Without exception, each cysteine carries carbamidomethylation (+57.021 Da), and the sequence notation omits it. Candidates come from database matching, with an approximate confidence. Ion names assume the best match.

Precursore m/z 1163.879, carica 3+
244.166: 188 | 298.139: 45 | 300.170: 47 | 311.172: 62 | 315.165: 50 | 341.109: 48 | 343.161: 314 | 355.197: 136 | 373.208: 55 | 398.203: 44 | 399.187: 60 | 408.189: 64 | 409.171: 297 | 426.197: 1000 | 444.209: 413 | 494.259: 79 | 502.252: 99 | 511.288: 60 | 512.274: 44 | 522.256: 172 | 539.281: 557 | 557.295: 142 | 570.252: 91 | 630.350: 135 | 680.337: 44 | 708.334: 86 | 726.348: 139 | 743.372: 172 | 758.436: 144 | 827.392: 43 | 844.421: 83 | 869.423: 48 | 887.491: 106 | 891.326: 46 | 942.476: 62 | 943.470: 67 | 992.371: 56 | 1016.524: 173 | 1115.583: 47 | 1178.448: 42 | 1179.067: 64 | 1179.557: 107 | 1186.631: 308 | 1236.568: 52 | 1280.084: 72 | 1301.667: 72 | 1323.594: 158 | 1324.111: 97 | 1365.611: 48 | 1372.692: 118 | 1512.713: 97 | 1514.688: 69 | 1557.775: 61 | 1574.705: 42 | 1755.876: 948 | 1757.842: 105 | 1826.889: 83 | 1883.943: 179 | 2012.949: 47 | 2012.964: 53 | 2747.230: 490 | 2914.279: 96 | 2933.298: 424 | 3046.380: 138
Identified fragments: 244.166 (y2); 373.208 (y3); 502.252 (y4); 630.350 (y5); 758.436 (y6); 887.491 (y7); 1016.524 (y8); 1115.583 (y9); 1186.631 (y10); 1301.667 (y11); 1372.692 (y12); 1557.775 (y14); 1755.876 (y16); 1826.889 (y17); 1883.943 (y18); 942.476 (y18^2+); 2012.964 (y19); 1179.067 (y23^2+); 1236.568 (y24^2+); 1280.084 (y25^2+); 1323.594 (y26^2+); 2747.230 (y27); 2933.298 (y28); 3046.380 (y29); 343.161 (b3); 444.209 (b4); 557.295 (b5); 743.372 (b6); 844.421 (b7); 355.197 (y3-H2O); 869.423 (y16-H2O^2+); 1365.611 (y27-NH3^2+); 1514.688 (y29-H2O^2+); 426.197 (b4-H2O); 539.281 (b5-H2O); 726.348 (b6-NH3); 827.392 (b7-NH3); 315.165 (a3); 300.170 (int. LW); 570.252 (int. PTGQAD)
Assignment: DNLTLWTSSDSGEAEGAPTGQADAVEEKKEEPK, 0.99
Elemental formula: C146H229N39O60
Calculated monoisotopic mass: 3488.6067 Da
Matched intensity: 80%
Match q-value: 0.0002

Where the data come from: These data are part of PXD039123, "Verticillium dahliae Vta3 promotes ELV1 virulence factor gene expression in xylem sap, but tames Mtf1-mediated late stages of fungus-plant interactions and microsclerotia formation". The sample is from Verticillium dahliae JR2. Recorded for this sample: strain: JR2; material: mycelium; medium: potato dextrose medium; time: 5 days growth; extract: GFP-Trap pull-down eluate. Enzymatic digestion was performed using trypsin. Instrument of acquisition: Q Exactive HF. Processing: isotope clusters collapsed and converted to charge 1; other peaks left as measured.